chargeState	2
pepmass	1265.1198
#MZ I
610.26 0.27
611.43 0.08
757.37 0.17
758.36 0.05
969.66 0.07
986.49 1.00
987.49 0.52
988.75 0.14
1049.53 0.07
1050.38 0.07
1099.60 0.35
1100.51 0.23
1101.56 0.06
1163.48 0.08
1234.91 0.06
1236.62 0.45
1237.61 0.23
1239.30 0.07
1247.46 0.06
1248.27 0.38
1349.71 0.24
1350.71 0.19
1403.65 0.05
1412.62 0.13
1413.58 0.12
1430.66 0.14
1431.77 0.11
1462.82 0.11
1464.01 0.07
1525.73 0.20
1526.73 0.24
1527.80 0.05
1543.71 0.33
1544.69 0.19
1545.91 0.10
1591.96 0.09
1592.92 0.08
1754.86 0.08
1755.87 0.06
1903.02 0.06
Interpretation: E(cam)QQNAFYEILHLPNLTEEQR 25%; or (cam)-EQQNAFYEILHLPNLTEEQR 5%
Measured neutral mass: 2528.225 Da
Fragment ions under the best match:
* 986.49 = y8
* 1099.60 = y9
* 1236.62 = y10
* 1349.71 = y11
* 1462.82 = y12
* 1591.96 = y13
* 1430.66 = b11
* 1543.71 = b12
* 610.26 = b5-H2O
* 1163.48 = b9-NH3
* 1412.62 = b11-H2O
* 1525.73 = b12-H2O
* 1526.73 = b12-NH3
* 757.37 = b6-H2O or y6-H2O
* 611.43 = b5-H2O isotope
* 987.49 = y8 isotope
* 1100.51 = y9 isotope
* 1237.61 = y10 isotope
* 1350.71 = y11 isotope
* 1413.58 = b11-H2O isotope
* 1431.77 = b11 isotope
* 1464.01 = y12 isotope
* 1527.80 = b12-NH3 isotope
* 1544.69 = b12 isotope
* 1592.92 = y13 isotope

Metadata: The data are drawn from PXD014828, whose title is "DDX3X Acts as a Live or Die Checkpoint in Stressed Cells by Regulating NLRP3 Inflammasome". Sample species: Mus musculus. Experimental condition: material: bone marrow-derived macrophages; extract: antibody immunoprecipitate, in-gel trypsin/LysC digest. Peptides were produced with trypsin as the protease. MS instrument: Q Exactive. Expect fragment mass errors of up to 0.5 m/z.